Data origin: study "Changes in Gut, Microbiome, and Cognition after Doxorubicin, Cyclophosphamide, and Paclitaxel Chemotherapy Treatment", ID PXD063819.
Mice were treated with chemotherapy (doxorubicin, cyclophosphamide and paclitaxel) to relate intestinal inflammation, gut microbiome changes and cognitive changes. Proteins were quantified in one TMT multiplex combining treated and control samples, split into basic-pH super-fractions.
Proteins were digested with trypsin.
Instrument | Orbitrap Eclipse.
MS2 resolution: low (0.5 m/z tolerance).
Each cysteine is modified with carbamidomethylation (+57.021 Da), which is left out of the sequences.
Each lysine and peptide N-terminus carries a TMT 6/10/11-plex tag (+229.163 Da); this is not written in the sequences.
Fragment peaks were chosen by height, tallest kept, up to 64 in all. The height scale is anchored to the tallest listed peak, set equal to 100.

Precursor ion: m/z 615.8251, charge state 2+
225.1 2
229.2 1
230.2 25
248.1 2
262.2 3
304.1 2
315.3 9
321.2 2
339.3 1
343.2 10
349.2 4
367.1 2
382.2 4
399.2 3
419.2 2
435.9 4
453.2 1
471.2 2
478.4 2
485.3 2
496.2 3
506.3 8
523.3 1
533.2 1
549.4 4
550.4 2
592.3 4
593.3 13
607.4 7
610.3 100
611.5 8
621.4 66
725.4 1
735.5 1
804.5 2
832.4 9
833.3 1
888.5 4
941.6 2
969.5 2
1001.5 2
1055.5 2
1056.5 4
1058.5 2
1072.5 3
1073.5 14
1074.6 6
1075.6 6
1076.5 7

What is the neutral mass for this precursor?
In daltons, 1229.636, from (m/z − 1.00728) × 2.

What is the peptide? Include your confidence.
IYDPNHSR, 0.99

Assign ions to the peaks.
610.3 -> y5+; 621.4 -> b3+; 593.3 -> a3+ or y5-NH3+; 343.2 -> b1+; 315.3 -> a1+; 832.4 -> b5+; 506.3 -> b2+; 888.5 -> y7+; 592.3 -> y5-H2O+; 1056.5 -> b7+; 382.2 -> y3-NH3+; 262.2 -> y2+; 496.2 -> y4-NH3+; 399.2 -> y3+; 804.5 -> a5+; 969.5 -> b6+; 833.3 -> b5+ isotope

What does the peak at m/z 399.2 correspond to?
The ion at m/z 399.2 is y3+, corresponding to the last 3 residues (HSR), charge 1+.

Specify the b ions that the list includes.
b1, b2, b3, b5, b6 and b7.

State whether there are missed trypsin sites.
It has none.